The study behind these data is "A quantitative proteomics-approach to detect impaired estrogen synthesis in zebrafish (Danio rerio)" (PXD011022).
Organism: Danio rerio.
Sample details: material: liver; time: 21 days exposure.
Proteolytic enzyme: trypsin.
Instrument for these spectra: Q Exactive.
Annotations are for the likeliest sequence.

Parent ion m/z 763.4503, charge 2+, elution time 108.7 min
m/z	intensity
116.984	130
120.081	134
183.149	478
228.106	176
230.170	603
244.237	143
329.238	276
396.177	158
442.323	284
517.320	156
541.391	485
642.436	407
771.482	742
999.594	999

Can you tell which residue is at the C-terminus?
Leucine or isoleucine (L/I).

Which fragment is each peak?
whole tag 230.17 | b1 329.24 | b2 442.32 | b3 541.39 | b4 642.44 | b5 771.48 | b7 999.59

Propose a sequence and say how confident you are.
[TMT6plex]-VIVTEIDPINAL
Certainty: confident

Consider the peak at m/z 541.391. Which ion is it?
The peak at m/z 541.391 is assigned to b3, which represents the first 3 residues (VIV), charge 1+.